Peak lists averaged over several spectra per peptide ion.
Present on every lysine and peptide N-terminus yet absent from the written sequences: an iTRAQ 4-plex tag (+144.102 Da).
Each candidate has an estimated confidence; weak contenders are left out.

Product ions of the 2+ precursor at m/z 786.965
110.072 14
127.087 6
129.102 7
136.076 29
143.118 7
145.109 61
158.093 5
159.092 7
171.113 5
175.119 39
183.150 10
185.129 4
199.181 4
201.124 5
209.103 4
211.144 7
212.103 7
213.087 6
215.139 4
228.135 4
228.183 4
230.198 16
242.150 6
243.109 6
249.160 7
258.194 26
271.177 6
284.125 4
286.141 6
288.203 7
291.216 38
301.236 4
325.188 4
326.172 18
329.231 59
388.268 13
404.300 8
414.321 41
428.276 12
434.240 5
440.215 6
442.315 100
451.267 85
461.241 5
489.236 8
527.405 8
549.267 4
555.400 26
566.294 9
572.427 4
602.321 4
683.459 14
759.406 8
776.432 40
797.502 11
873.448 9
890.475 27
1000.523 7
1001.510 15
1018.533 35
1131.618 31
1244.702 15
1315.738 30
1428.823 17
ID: IALIQNPLDYIR [confident, 99%]
Chemical formula: C70[13C]3H121N18[15N]O19
Intensity explained: 82%
Order taken from the database: P7-L8
Identified fragments: {"b3": 442.315, "y3": 451.267, "cleaved tag": 145.109, "b2": 329.231, "a3": 414.321, "y6": 776.432, "y1": 175.119, "y8": 1018.533, "y9": 1131.618, "y11": 1315.738, "imm Y": 136.076, "y7": 890.475, "b4": 555.400, "b1": 258.194, "int PLD": 326.172, "a1": 230.198, "y8-NH3": 1001.510, "y10": 1244.702, "b5": 683.459, "b6": 797.502, "int PL-CO": 183.150, "y4": 566.294, "y7-NH3": 873.448, "a4": 527.405, "int PLDY": 489.236, "y6-NH3": 759.406, "int NP": 212.103, "y2": 288.203, "y8-H2O": 1000.523, "int PL": 211.144, "y2-NH3": 271.177, "int QN": 243.109, "int NPLD": 440.215, "int IQ": 242.150, "y1-NH3": 158.093, "y3-NH3": 434.240, "int PLDYI": 602.321, "y4-NH3": 549.267, "int AL": 185.129, "a2": 301.236, "int NPL": 325.188}

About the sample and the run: Origin (species): Plasmodium falciparum. Fragmentation = HCD.